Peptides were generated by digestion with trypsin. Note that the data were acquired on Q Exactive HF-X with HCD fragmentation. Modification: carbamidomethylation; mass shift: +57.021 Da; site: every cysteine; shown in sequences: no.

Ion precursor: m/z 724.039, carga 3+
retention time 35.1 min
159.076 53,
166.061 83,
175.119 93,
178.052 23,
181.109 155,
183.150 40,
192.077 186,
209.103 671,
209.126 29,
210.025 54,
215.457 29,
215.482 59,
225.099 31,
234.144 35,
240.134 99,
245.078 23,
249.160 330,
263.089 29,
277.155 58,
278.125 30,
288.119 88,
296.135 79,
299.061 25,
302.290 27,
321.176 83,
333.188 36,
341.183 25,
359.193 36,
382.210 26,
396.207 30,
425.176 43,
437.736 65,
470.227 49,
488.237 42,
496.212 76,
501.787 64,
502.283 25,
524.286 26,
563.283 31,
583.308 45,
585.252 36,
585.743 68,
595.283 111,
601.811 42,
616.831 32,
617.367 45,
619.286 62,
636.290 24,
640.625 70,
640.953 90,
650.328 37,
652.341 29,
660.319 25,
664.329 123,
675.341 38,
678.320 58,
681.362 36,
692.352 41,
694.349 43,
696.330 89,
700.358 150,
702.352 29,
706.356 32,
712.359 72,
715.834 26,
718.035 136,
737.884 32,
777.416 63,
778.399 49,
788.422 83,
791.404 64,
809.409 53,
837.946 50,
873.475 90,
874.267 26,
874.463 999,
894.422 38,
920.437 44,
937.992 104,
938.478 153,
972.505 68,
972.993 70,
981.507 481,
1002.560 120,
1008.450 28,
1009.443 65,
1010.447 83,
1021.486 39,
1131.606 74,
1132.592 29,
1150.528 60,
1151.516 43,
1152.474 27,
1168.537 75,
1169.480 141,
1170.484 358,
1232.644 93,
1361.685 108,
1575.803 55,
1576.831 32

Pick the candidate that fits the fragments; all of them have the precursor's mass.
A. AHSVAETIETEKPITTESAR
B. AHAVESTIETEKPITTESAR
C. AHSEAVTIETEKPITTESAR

C
Number of matched b and y ions: 25 for A, 23 for B and 29 for C.

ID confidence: very high, 99%
Identified fragments:
175.119 → y1
333.188 → y3
563.283 → y5
664.329 → y6
777.416 → y7
874.463 → y8
437.736 → y8^2
1002.560 → y9
501.787 → y9^2
1131.606 → y10
1232.644 → y11
616.831 → y11^2
1361.685 → y12
681.362 → y12^2
737.884 → y13^2
1575.803 → y14
788.422 → y14^2
837.946 → y15^2
873.475 → y16^2
937.992 → y17^2
981.507 → y18^2
700.358 → y19^3
209.103 → b2
296.135 → b3
425.176 → b4
496.212 → b5
595.283 → b6
696.330 → b7
809.409 → b8
1168.537 → b11
972.505 → y18-18^2
972.993 → y18-17^2
278.125 → b3-18
678.320 → b7-18
791.404 → b8-18
396.207 → b8-18^2
920.437 → b9-18
1021.486 → b10-18
1150.528 → b11-18
181.109 → a2
718.035 → precursor-18^3
159.076 → int(SA)
225.099 → int(HS)
288.119 → int(SEA)
341.183 → int(TEK-18)
359.193 → int(TEK)
488.237 → int(ETEK)